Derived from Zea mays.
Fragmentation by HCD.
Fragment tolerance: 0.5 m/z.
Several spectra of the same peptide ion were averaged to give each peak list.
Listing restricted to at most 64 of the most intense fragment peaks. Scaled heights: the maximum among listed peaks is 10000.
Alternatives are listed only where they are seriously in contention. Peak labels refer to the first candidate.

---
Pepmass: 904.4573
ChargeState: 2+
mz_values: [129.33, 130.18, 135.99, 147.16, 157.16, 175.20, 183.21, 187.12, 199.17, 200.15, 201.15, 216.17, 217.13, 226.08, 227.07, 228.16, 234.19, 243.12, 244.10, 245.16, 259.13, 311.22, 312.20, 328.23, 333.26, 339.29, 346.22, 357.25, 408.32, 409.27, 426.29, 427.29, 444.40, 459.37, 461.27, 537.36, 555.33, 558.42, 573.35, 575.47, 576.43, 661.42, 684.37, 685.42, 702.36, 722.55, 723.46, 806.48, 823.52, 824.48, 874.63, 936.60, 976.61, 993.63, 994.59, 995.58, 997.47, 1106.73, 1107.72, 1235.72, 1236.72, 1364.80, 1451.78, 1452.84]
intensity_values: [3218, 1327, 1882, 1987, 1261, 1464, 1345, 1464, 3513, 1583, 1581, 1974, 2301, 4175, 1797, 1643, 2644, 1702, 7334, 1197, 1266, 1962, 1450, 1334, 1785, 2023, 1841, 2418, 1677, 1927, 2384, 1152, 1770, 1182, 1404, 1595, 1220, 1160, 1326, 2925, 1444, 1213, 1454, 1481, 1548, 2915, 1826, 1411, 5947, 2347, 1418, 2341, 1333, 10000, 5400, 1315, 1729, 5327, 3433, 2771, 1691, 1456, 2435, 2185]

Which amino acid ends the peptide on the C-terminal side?
Lysine, symbol K.

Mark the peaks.
147.16 y1 +K, 234.19 y2 +S, 333.26 y3 +V, 461.27 y4 +Q, 575.47 y5 +N, 722.55 y6 +F, 823.52 y7 +T, 936.60 y8 +L, 993.63 y9 +G, 1106.73 y10 +L, 1235.72 y11 +E, 1364.80 y12 +E, 1451.78 y13 +S, 244.10 b2 +EN, 357.25 b3 +L, 573.35 b5 +SE, 702.36 b6 +E, 558.42 y5-NH3, 806.48 y7-NH3, 976.61 y9-NH3, 226.08 b2-H2O, 339.29 b3-H2O, 426.29 b4-H2O, 555.33 b5-H2O, 684.37 b6-H2O, 685.42 b6-NH3, 216.17 a2 or y2-H2O, 444.40 b4 or y4-NH3, 576.43 y5 isotope, 824.48 y7 isotope, 994.59 y9 isotope, 1107.72 y10 isotope, 1236.72 y11 isotope, 1452.84 y13 isotope

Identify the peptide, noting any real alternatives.
* ENLSEELGLTFNQVSK (firm, 99%)

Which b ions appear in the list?
b2, b3, b5 and b6.

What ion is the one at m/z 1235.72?
What appears at m/z 1235.72 is y11, namely the last 11 residues (ELGLTFNQVSK), charge 1+.